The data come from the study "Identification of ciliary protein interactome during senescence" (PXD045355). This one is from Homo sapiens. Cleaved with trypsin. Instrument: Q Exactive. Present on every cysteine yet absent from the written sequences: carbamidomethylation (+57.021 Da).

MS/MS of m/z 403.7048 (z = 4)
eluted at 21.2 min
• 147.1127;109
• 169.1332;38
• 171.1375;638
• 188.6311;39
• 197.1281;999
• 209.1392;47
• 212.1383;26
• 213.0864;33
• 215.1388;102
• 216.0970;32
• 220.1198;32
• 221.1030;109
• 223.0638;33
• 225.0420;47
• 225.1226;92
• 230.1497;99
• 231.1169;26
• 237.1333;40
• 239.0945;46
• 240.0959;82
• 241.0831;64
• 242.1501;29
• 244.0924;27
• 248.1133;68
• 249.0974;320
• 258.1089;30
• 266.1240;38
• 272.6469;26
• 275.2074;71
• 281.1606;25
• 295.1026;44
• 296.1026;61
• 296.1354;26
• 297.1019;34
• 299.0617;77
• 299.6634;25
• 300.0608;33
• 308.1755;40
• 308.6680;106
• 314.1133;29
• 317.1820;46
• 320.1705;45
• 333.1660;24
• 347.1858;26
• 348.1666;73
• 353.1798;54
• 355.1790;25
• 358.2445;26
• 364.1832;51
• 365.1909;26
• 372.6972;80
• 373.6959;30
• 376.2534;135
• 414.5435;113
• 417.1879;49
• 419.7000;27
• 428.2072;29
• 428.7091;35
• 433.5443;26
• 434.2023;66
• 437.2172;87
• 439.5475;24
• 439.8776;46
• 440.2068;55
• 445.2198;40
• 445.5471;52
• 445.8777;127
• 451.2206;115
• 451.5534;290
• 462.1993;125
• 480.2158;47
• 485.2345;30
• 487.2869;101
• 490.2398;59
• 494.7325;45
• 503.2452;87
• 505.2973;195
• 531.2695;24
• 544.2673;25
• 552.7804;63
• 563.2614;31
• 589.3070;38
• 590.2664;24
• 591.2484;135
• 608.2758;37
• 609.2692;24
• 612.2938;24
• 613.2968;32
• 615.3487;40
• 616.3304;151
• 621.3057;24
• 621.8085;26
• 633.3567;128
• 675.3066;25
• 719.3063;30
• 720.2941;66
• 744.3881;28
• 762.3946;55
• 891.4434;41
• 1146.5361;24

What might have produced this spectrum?
EIQHVNEEQETKK - confident, 99%

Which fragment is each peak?
y1 at 147.1127, y3^2 at 188.6311, a2 at 215.1388, b2-H2O at 225.1226, y2 at 275.2074, y5-H2O^2 at 308.1755, y5-NH3^2 at 308.6680, y5^2 at 317.1820, b3-H2O at 353.1798, y3-H2O at 358.2445, QHV internal at 365.1909, y6-H2O^2 at 372.6972, y3 at 376.2534, y10^3 at 414.5435, b7-NH3^2 at 417.1879, y7-H2O^2 at 437.2172, HVNE internal at 480.2158, y4-H2O at 487.2869, b4-H2O at 490.2398, y8-NH3^2 at 494.7325, y8^2 at 503.2452, y4 at 505.2973, y9-NH3^2 at 544.2673, y9^2 at 552.7804, b5-H2O at 589.3070, y5-H2O at 615.3487, y5-NH3 at 616.3304, y10^2 at 621.3057, y10^2 isotope at 621.8085, y5 at 633.3567, y6-H2O at 744.3881, y6 at 762.3946, y7 at 891.4434

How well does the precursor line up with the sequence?
Error 0.0 ppm vs. calculated m/z 403.7048.

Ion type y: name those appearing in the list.
y1, y2, y3, y4, y5, y6, y7, y8, y9 and y10.

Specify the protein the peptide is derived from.
Rho GTPase-activating protein 29 (ARHGAP29, Q52LW3), residues 769 to 781.